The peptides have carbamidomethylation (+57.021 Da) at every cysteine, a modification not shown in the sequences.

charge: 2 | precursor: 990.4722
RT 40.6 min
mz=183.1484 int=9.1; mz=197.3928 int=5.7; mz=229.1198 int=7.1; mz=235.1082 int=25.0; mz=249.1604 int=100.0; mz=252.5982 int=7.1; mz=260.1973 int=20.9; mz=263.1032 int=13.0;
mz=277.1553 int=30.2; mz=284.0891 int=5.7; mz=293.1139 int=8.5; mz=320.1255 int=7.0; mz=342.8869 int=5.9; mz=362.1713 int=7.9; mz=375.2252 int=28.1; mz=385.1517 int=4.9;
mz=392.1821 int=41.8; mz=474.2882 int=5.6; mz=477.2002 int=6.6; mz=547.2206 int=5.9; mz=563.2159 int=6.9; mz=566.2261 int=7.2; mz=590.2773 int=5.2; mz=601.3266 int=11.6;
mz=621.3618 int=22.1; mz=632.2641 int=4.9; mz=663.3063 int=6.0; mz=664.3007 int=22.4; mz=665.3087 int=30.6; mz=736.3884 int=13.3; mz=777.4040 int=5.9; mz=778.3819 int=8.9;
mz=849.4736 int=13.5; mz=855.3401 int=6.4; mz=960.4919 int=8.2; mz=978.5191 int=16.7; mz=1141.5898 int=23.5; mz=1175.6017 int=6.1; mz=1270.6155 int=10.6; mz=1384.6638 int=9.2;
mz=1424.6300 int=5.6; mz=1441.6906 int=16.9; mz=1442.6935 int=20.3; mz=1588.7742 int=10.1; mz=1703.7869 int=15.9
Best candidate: YIDFGNEYELDFVDIK (confidence 99%)
PTMs: none
Precursor error: +5.0 ppm
Cleavages seen: 13 of 15
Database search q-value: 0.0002
Ions assigned: 260.1973 = y2 | 375.2252 = y3 | 474.2882 = y4 | 621.3618 = y5 | 736.3884 = y6 | 849.4736 = y7 | 978.5191 = y8 | 1141.5898 = y9 | 1270.6155 = y10 | 1384.6638 = y11 | 1441.6906 = y12 | 1588.7742 = y13 | 1703.7869 = y14 | 277.1553 = b2 | 392.1821 = b3 | 249.1604 = a2 | 229.1198 = int(ID) | 235.1082 = int(DF-CO) | 263.1032 = int(DF) | 293.1139 = int(EY) | 320.1255 = int(DFG) | 362.1713 = int(DFV) | 477.2002 = int(DFVD) | 1442.6935 = y12 13C

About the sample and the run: Sample conditions: organism: Plasmodium falciparum; strain: NF54; extract: streptavidin pull-down of biotinylated proteins; method: nanoLC-MS/MS Orbitrap Exploris 480 DDA positive mode. Protein cleavage by trypsin. Dissociation method: HCD.